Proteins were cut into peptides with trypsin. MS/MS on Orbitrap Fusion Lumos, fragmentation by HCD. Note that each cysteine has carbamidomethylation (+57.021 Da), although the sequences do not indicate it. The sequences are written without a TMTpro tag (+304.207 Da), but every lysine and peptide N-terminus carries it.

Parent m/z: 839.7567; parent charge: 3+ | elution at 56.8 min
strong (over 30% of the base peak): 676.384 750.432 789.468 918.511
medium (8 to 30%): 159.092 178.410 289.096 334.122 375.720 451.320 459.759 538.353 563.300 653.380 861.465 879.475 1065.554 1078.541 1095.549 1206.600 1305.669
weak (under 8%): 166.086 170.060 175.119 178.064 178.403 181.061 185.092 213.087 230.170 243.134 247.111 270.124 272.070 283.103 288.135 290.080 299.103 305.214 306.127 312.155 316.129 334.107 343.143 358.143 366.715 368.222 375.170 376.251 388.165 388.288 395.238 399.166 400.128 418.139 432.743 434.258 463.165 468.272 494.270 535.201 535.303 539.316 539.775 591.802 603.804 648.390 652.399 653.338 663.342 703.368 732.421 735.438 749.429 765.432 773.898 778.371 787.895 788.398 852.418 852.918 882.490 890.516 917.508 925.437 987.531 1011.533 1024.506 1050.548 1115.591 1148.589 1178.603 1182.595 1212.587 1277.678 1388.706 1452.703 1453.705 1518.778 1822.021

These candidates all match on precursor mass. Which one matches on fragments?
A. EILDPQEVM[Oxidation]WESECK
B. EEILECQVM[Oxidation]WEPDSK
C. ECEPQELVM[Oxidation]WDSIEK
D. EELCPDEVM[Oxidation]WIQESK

Option: B; peptide: EEILECQVM[Oxidation]WEPDSK.

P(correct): 0.99
Peak assignments: 750.43: y4; 918.51: b5; 676.38: b3; 789.47: b4; 538.35: y2; 1206.60: b7; 563.30: b2; 289.10: CQ internal; 1078.54: b6; 159.09: W immonium; 879.48: y5; 653.38: y3; 451.32: y1; 1305.67: b8; 375.72: y4(2+); 334.12: M[Oxidation]W internal; 1065.55: y6; 861.47: y5-H2O; 463.17: M[Oxidation]WE internal; 306.13: M[Oxidation]W-CO internal; 434.26: b1; 272.07: EC-H2O internal; 418.14: ECQ internal; 247.11: VM[Oxidation] internal; 305.21: cleaved tag; 388.17: CQV internal; 1148.59: y7-CH4SO; 648.39: a3; 1453.71: b9 M+1; 400.13: ECQ-H2O internal; 1452.70: b9; 1178.60: a7; 1050.55: a6; 213.09: PD internal; 185.09: PD-CO internal; 732.42: y4-H2O; 316.13: WE internal; 1212.59: y7; 243.13: EI internal; 1277.68: a8; 890.52: a5; 375.17: QVM[Oxidation] internal; 290.08: EC internal; 1388.71: b9-CH4SO; 535.20: CQVM[Oxidation] internal; 366.72: y4-H2O(2+); 535.30: a2; 288.14: WE-CO internal